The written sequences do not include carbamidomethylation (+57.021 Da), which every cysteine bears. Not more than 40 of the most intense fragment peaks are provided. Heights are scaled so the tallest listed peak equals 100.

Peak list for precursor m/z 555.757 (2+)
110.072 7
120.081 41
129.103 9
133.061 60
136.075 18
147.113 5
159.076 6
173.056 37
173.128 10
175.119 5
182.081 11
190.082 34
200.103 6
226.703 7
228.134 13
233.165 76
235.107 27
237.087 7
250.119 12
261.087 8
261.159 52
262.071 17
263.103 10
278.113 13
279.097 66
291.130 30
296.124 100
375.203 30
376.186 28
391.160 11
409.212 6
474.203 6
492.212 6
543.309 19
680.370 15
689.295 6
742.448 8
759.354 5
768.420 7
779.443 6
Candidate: DFQTQSLTGN
Reliability: firm
Monoisotopic mass: 1109.4989 Da
Bond coverage: 6 of 9
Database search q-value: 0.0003
Protein match: E3 ubiquitin-protein ligase HERC2 (HERC2, O95714)
Protein's organism: Homo sapiens
Neutral mass: 1109.499 Da
Specificity: one end was not made by the enzyme
Order taken from the database: D1-F2, Q5-L7
Fragment matches: 120.08 immonium F | 133.06 y1 | 173.06 y2-NH3 | 190.08 y2 | 235.11 a2 | 263.10 b2 | 291.13 y3 | 391.16 b3 | 474.20 b4-H2O | 492.21 b4 | 689.30 b6-H2O

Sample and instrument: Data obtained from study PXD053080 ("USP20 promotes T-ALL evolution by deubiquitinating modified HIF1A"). The sample was obtained from Homo sapiens. Sample conditions: material: cell lysate immunoprecipitate; genotype: USP20-Flag overexpression; treatment: anti-Flag (USP20-Flag) pull-down. Protease for the digest: trypsin. Note that the instrument was Orbitrap Exploris 480. Multiply charged fragments may be listed at their singly charged m/z, since the data were charge-deconvoluted.